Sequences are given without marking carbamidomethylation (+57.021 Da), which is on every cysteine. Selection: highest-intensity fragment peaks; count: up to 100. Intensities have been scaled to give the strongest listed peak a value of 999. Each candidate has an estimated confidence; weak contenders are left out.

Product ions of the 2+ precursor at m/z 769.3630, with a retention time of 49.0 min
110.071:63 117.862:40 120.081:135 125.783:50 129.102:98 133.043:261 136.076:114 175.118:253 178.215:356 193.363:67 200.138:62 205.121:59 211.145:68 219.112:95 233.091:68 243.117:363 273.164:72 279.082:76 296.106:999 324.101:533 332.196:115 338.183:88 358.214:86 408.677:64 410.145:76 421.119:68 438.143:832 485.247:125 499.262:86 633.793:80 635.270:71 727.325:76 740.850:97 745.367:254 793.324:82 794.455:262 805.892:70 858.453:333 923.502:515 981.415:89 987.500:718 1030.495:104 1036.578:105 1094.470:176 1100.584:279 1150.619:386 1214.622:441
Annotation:
| m/z | ion |
|---|---|
| 175.118 | y1 +R |
| 338.183 | y2 +Y |
| 485.247 | y3 +F |
| 745.367 | y5 +M(ox)L |
| 858.453 | y6 +L |
| 987.500 | y7 +E |
| 1100.584 | y8 +I |
| 1214.622 | y9 +N |
| 324.101 | b2 +CY |
| 438.143 | b3 +N |
| 794.455 | y6-CH4SO |
| 923.502 | y7-CH4SO |
| 1036.578 | y8-CH4SO |
| 1150.619 | y9-CH4SO |
| 421.119 | b3-NH3 |
| 133.043 | a1 |
| 296.106 | a2 |
| 410.145 | a3 |
| 120.081 | imm F |
| 136.076 | imm Y |
Peptide: CYNIELM(ox)LFYR [99%]
Molecular formula: C70H104N16O19S2
Theoretical neutral mass: 1536.7105 Da
Mass error: +0.6 ppm
Measured neutral mass: 1536.711 Da

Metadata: Conditions of this sample: run type: standard; material: synthetic tryptic peptide pool. These are HCD spectra acquired on Orbitrap Fusion ETD. Sample: chemically synthesised peptides.